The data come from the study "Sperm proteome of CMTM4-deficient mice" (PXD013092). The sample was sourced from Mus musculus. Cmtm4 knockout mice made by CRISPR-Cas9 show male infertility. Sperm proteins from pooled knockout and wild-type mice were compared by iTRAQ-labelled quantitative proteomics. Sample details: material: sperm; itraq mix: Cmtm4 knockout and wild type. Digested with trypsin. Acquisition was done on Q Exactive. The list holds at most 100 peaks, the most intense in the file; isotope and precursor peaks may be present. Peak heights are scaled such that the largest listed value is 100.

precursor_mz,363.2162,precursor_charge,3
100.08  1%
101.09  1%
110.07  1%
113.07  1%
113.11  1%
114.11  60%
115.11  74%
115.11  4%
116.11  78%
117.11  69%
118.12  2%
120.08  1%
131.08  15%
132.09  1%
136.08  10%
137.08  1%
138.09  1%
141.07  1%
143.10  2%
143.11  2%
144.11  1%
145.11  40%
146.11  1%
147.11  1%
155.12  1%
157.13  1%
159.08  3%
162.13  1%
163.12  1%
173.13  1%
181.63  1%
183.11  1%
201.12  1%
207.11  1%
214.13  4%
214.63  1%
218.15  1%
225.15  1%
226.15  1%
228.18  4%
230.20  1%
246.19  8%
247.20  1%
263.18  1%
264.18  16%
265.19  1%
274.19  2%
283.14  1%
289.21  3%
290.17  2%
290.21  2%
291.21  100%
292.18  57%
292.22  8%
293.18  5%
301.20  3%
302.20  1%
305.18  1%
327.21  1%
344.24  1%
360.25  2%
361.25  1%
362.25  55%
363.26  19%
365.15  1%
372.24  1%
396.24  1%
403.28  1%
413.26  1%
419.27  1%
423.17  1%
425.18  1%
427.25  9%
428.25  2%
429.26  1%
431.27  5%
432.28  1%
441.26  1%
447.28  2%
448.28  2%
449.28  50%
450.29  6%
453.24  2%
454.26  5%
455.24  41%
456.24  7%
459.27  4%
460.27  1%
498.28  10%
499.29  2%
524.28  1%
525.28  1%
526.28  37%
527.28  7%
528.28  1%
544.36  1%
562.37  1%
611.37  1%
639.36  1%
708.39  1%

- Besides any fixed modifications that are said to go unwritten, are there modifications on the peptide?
  Yes, report an iTRAQ 4-plex tag on the N-terminus and an iTRAQ 4-plex tag on K7.

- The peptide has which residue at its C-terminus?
  K = lysine.

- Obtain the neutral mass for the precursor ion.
  From (m/z − 1.00728) × 3 we get 1086.627 Da.

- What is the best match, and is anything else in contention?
  [iTRAQ4plex]-FYALSAK[iTRAQ4plex], 95%

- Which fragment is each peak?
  {"114.11": "tag reporter", "115.11": "tag reporter", "115.11": "tag reporter", "116.11": "tag reporter", "117.11": "tag reporter", "118.12": "tag reporter 13C", "120.08": "imm F", "131.08": "int SA-CO", "132.09": "int SA-CO 13C", "136.08": "imm Y", "137.08": "imm Y 13C", "141.07": "int SA-H2O", "145.11": "tag ion", "146.11": "tag ion 13C", "159.08": "int SA", "173.13": "int LS-CO", "181.63": "y2++", "183.11": "int LS-H2O", "201.12": "int LS", "225.15": "y3++", "264.18": "a1", "265.19": "a1 13C", "274.19": "y1-NH3", "291.21": "y1", "292.18": "b1", "292.22": "y1 13C", "293.18": "b1 13C", "344.24": "y2-H2O", "427.25": "a2", "428.25": "a2 13C", "429.26": "a2 13C2", "431.27": "y3-H2O", "432.28": "y3-H2O 13C", "449.28": "y3", "450.29": "y3 13C", "455.24": "b2", "456.24": "b2 13C", "498.28": "a3", "499.29": "a3 13C", "526.28": "b3", "527.28": "b3 13C", "528.28": "b3 13C2", "544.36": "y4-H2O", "562.37": "y4", "611.37": "a4", "639.36": "b4", "708.39": "b5-H2O"}

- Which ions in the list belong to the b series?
  b1, b2, b3 and b4.